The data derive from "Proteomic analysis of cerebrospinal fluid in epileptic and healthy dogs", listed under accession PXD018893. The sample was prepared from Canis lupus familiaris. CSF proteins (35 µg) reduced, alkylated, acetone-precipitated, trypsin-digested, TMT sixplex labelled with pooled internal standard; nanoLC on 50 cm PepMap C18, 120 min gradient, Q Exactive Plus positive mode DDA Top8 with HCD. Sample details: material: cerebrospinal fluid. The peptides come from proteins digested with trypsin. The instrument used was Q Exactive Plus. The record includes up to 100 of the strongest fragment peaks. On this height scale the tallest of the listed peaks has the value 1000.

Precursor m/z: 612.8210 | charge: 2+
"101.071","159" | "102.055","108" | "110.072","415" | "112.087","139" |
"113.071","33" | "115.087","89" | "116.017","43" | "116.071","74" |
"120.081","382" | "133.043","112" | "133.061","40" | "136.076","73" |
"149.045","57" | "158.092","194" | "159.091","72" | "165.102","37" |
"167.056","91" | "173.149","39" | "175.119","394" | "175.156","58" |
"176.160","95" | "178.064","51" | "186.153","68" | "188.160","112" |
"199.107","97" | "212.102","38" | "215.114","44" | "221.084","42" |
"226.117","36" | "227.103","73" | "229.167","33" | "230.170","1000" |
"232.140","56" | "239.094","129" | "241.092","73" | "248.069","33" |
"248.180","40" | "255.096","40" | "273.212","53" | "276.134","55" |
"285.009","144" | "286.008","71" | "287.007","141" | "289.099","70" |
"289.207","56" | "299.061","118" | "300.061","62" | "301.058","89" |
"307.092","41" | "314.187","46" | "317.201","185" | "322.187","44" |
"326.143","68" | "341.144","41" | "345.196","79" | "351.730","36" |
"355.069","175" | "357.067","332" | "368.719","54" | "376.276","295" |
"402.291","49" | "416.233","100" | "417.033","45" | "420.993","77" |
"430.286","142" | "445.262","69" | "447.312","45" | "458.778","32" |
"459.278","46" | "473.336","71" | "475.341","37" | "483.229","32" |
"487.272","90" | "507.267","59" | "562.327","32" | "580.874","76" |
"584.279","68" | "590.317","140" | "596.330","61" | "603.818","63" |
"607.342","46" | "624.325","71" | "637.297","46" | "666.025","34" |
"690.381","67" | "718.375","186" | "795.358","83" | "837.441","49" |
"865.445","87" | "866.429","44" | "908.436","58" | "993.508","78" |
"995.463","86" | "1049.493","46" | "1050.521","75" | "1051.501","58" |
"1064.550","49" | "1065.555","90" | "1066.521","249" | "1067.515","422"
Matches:
1) [TMT6plex]-SIC[Carbamidomethyl]QFQGR - 99%
Monoisotopic mass: 1223.6284 Da
Neutral mass: 1223.627 Da
Order not shown by the fragments: none
Identified fragments: 101.071 imm. Q, 112.087 imm. R-NH3, 120.081 imm. F, 133.043 imm. C(cam), 158.092 y1-NH3, 175.119 y1, 215.114 y2-NH3, 230.170 cleaved tag, 232.140 y2, 289.207 a1, 317.201 b1, 402.291 a2, 430.286 b2, 507.267 y4, 562.327 a3, 590.317 b3, 603.818 prec-H2O^2, 690.381 a4, 718.375 b4, 795.358 y6, 865.445 b5, 908.436 y7, 993.508 b6, 1050.521 b7